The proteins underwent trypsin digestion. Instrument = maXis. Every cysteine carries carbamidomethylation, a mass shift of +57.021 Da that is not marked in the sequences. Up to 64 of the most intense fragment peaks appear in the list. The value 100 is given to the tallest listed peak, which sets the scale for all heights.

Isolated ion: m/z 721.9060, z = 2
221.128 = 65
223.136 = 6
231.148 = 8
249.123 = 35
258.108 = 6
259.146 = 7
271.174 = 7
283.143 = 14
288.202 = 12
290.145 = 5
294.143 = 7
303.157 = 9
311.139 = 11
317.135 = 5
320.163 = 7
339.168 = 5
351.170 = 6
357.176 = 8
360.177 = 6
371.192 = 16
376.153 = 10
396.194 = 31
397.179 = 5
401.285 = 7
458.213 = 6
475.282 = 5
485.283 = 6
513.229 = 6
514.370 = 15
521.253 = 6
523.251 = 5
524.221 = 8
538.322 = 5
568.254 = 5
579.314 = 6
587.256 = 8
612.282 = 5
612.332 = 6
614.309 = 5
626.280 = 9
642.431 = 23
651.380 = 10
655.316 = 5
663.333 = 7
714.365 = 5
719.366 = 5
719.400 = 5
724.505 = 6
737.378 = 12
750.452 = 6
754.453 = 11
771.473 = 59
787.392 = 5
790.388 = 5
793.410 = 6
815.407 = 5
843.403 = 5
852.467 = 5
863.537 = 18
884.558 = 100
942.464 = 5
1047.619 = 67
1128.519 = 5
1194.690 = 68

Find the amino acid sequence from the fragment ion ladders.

The neutral mass calculated from the precursor m/z 721.9060 and charge 2+ is 1441.797 Da.

y series read C-terminus first; origin at water plus a proton (19.018):
y2 288.202: +269.184 = perhaps L/I + R (order unknown)
y3 401.285: +113.083 = L/I
y4 514.370: +113.085 = L/I
y5 642.431: +128.061 = Q
y6 771.473: +129.042 = E
y7 884.558: +113.085 = L/I
y8 1047.619: +163.061 = Y
y9 1194.690: +147.071 = F
From the final y ion to the full peptide (MH+): 248.11 = perhaps F + T (order unknown)

b series, N-terminal residue first, counted from a proton (1.007):
b2 249.123: +248.116 = perhaps F + T (order unknown)
b3 396.194: +147.071 = F

Sequence with mass gaps: <248.116>FYLEQLL<269.184>. Leu and Ile weigh the same, so both are written L.

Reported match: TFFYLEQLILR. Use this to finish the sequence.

- TF: calculated 248.116, observed 248.116
- LR: calculated 269.185, observed 269.184
The peptide's calculated mass is 1441.797 Da.

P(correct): 0.99
Labelled peaks:
884.56  y7
1194.69  y9
1047.62  y8
221.13  a2
771.47  y6
249.12  b2
396.19  b3
642.43  y5
371.19  internal LEQ
514.37  y4
283.14  internal FY-CO
288.20  y2
754.45  y6-NH3
311.14  internal FY
401.29  y3
271.17  y2-NH3
258.11  internal EQ